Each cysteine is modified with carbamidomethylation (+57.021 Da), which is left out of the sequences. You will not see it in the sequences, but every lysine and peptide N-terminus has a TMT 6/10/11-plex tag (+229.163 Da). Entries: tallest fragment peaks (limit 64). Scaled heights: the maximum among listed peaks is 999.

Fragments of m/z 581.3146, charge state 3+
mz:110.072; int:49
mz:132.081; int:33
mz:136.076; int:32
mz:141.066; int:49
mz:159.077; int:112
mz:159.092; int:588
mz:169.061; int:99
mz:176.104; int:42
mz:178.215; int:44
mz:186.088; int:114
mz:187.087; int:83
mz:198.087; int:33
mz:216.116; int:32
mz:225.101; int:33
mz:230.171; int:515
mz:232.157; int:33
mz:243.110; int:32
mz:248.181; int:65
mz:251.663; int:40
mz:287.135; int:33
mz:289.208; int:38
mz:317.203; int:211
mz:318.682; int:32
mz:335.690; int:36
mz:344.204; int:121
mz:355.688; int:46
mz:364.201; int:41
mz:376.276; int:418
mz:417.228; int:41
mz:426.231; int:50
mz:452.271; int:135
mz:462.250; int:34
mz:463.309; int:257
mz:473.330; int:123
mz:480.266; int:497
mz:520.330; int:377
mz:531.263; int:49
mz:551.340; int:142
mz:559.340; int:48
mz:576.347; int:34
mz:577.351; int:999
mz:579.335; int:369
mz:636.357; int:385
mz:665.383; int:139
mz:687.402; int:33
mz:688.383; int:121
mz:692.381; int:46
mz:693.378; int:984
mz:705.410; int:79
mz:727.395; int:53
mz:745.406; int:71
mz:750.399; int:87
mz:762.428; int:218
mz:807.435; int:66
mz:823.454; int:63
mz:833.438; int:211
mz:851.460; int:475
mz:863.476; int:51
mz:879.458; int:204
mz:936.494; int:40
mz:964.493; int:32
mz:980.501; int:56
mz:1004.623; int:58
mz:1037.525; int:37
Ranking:
1. SYVGGWTGQGGSK - 99%
Chemical formula: C72[13C]8H122N18[15N]2O23 | Explained intensity: 83% | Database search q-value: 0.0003 | Protein match: ATP-dependent 6-phosphofructokinase, muscle type (Pfkm, P47857) | Protein positions: 454-466 | Neutral mass: 1740.922 Da | Order not shown by the fragments: none
Ions assigned: 136.076: Imm-Y; 141.066: int. TG-H2O; 159.077: int. TG; 159.092: Imm-W; 186.088: int. GQ; 230.171: cleaved tag; 232.157: y2++; 243.110: int. GQG; 251.663: y3-H2O++; 287.135: int. TGQ; 289.208: a1; 317.203: b1; 344.204: y5-H2O++; 376.276: y1; 452.271: a2; 463.309: y2; 480.266: b2; 520.330: y3; 551.340: a3; 559.340: y4-H2O; 577.351: y4; 579.335: b3; 636.357: b4; 665.383: a5; 687.402: y5-H2O; 688.383: y5-NH3; 693.378: b5; 705.410: y5; 745.406: y6-NH3; 762.428: y6; 851.460: a6; 863.476: y7; 879.458: b6; 980.501: b7; 1037.525: b8

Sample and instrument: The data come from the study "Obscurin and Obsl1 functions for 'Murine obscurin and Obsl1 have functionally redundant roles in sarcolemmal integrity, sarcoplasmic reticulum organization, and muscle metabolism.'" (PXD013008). Organism of origin: Mus musculus. Conditions of this sample: run type: fraction series; material: soleus muscle. The protein sample was treated with trypsin for digestion. Instrument: LTQ Orbitrap Elite; fragmentation: HCD.